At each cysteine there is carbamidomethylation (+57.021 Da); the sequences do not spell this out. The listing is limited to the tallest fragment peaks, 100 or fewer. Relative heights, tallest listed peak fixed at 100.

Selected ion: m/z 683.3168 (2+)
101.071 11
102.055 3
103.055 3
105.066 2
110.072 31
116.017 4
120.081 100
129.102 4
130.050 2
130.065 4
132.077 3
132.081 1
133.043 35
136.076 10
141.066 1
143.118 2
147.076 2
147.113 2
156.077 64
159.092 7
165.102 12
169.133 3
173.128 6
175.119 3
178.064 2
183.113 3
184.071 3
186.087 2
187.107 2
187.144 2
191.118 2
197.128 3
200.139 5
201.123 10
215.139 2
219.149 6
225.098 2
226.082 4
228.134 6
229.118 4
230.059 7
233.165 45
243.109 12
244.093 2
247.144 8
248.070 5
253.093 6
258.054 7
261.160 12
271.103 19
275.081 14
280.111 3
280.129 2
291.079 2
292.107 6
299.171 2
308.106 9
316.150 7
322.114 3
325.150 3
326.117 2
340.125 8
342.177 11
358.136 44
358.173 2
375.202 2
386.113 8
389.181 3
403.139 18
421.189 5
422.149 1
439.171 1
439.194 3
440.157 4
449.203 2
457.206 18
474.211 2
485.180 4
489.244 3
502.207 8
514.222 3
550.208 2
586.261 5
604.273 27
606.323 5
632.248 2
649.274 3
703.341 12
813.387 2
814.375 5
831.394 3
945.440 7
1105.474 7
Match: LFCNQVFVSDH - 99%
Modifications: only the fixed ones
Elemental formula: C61H88N16O18S
Theoretical neutral mass: 1364.6183 Da
Bonds covered: 9 of 10
Taxon: Synechococcus elongatus
Observed mass: 1364.619 Da
Cleavage: one end was not made by the enzyme
Stretches of unproven order: L1-F2
Matched peaks: 120.081 Imm-F; 156.077 y1; 233.165 a2; 358.136 y3; 133.043 Imm-C(cam); 110.072 Imm-H; 604.273 y5; 271.103 y2; 403.139 CNQ internal; 457.206 y4; 275.081 CN internal; 261.160 b2; 703.341 y6; 243.109 NQ internal; 101.071 Imm-Q; 342.177 NQV internal; 308.106 FC internal; 502.207 CNQV internal; 340.125 y3-H2O; 247.144 VF internal; 1105.474 y9; 945.440 y8; 219.149 VF-CO internal; 253.093 y2-H2O; 228.134 QV internal; 586.261 y5-H2O; 200.139 QV-CO internal; 814.375 y7-NH3; 421.189 b3; 280.111 FC-CO internal; 831.394 y7; 439.194 y4-H2O; 489.244 NQVF internal; 375.202 QVF internal; 550.208 FCNQ internal; 187.107 VS internal; 449.203 FVSD internal; 813.387 y7-H2O; 422.149 FCN internal

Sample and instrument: The sample material stems from Synechococcus elongatus PCC 7942 = FACHB-805. Isolated thylakoid membranes digested in-solution with trypsin (Rapigest, ammonium bicarbonate), C18 StageTip desalting; nanoLC-MS/MS on a Q Exactive in data-dependent top-10 mode; label-free quantification in Progenesis QI. Sample details: strain: PCC 7942; material: isolated thylakoid membranes; genotype: wild type; medium: BG11; treatment: growth light (40 µmol photons m-2 s-1); time: 14 days. Digestion was done with trypsin. The mass spectrometer used for acquisition was Q Exactive.